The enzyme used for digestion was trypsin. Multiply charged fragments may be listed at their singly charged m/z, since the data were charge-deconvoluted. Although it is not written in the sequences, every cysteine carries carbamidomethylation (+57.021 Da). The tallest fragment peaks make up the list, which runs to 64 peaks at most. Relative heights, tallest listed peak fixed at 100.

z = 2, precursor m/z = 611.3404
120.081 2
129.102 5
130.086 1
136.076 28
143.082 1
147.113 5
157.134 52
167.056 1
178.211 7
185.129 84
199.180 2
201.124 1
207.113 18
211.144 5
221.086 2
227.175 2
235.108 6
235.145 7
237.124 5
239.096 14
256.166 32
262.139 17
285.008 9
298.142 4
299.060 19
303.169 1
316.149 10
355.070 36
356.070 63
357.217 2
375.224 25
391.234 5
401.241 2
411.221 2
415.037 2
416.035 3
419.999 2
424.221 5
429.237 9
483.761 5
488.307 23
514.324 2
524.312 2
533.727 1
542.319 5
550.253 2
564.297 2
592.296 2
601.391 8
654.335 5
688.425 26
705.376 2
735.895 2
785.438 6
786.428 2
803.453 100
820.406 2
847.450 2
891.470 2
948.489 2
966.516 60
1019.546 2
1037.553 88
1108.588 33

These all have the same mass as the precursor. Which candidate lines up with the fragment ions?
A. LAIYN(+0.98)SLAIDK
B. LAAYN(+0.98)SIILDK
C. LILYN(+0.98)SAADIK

B, i.e. LAAYN(+0.98)SIILDK. Looking at matched b and y ions, we get 7 for A, 14 for B and 6 for C.

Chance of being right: 0.99
Fragment ions: [(147.113, "y1"), (262.139, "y2"), (375.224, "y3"), (488.307, "y4"), (601.391, "y5"), (688.425, "y6"), (803.453, "y7"), (966.516, "y8"), (483.761, "y8++"), (1037.553, "y9"), (1108.588, "y10"), (185.129, "b2"), (256.166, "b3"), (847.450, "b8"), (129.102, "y1-H2O"), (130.086, "y1-NH3"), (357.217, "y3-H2O"), (785.438, "y7-H2O"), (786.428, "y7-NH3"), (1019.546, "y9-H2O"), (157.134, "a2"), (143.082, "internal AA"), (199.180, "internal II-CO"), (201.124, "internal SI"), (207.113, "internal AY-CO"), (227.175, "internal II"), (235.108, "internal AY"), (298.142, "internal N(+0.98)SI-H2O"), (316.149, "internal N(+0.98)SI"), (429.237, "internal N(+0.98)SII"), (136.076, "imm(Y)")]